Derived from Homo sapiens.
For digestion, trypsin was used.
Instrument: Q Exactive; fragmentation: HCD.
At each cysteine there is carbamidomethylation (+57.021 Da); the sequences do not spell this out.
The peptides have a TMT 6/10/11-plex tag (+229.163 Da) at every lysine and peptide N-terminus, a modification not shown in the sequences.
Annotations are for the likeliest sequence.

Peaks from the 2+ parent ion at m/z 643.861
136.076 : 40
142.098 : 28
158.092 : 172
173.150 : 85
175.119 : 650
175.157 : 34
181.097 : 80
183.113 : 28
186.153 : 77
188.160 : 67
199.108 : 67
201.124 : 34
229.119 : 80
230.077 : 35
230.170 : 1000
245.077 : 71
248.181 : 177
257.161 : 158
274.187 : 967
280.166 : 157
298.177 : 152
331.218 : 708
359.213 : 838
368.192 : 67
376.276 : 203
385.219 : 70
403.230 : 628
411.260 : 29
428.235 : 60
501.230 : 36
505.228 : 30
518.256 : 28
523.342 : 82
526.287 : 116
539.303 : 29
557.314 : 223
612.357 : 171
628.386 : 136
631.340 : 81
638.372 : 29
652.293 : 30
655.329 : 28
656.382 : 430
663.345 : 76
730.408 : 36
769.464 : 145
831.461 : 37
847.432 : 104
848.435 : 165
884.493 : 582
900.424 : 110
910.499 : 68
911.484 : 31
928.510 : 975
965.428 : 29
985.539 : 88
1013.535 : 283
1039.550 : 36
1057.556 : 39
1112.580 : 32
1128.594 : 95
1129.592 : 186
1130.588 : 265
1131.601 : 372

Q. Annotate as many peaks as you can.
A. y1 +R = 175.119 | y2 +V = 274.187 | y3 +E = 403.230 | y4 +D = 518.256 | y5 +I = 631.340 | y6 +V = 730.408 | y7 +T = 831.461 | y8 +P = 928.510 | b1 +E = 359.213 | b3 +PT = 557.314 | b4 +V = 656.382 | b5 +I = 769.464 | b6 +D = 884.493 | b7 +E = 1013.535 | y1-NH3 = 158.092 | y2-NH3 = 257.161 | y3-H2O = 385.219 | y4-NH3 = 501.230 | y8-H2O = 910.499 | y8-NH3 = 911.484 | b3-H2O = 539.303 | b4-H2O = 638.372 | a1 = 331.218 | a4 = 628.386 | a7 = 985.539 | internal PT-H2O = 181.097 | internal TV-H2O = 183.113 | internal PT = 199.108 | internal TV = 201.124 | internal ID = 229.119 | internal DE = 245.077 | internal PTV-H2O = 280.166 | internal PTV = 298.177 | internal PTVI = 411.260 | internal PTVID = 526.287 | internal PTVIDE = 655.329 | intact tag = 230.170

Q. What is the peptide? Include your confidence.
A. EPTVIDEVR, 99%

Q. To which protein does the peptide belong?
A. Tubulin alpha-1A chain (TUBA1A, Q71U36), residues 71 to 79 (not unique: other genes encoding it, 2).

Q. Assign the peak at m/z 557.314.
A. The peak at m/z 557.314 comes from b3, that is, the first 3 residues (EPT), charge 1+.